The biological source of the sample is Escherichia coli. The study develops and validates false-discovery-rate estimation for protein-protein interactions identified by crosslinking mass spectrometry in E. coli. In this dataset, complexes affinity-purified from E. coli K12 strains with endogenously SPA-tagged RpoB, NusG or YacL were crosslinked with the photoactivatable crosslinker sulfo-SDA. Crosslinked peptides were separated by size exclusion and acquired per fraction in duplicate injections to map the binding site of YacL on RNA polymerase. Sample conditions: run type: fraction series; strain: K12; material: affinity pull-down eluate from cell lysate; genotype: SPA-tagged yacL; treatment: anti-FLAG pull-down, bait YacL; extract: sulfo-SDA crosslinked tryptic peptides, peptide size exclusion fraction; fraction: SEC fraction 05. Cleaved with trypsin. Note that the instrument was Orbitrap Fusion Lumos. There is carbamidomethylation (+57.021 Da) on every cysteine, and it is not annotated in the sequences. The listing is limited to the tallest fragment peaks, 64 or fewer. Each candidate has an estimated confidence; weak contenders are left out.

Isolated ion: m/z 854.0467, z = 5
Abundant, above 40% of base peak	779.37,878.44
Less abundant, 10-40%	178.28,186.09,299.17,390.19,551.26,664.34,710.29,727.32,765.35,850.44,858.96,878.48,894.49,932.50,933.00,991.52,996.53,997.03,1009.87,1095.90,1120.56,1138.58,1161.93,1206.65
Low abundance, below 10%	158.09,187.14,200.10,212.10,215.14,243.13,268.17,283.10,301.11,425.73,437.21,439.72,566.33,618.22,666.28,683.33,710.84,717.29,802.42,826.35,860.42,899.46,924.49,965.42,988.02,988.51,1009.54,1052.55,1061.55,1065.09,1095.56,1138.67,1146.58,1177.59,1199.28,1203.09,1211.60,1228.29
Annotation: 158.09: a2 | 186.09: b2 | 299.17: b3 | 566.33: b6-H2O | 850.44: prec-H2O^5 | 894.49: y16++ | 1009.54: y28+++ | 1009.87: y28+++ isotope | 1052.55: y29+++ | 1065.09: y19++ | 1095.56: y30+++ | 1095.90: y30+++ isotope | 1161.93: y32+++ | 1206.65: y22++ | 1228.29: y34+++
Best candidate: NALATIAQAQEESLGDNKPADDLLNLEGVDRDLAFKLAAR
Posterior probability: 90%
PTMs: none | Molecular formula: C183H301N53O64 | Explained intensity: 22% | Source protein: Transcription termination/antitermination protein NusA (nusA, P0AFF8) | Organism: Escherichia coli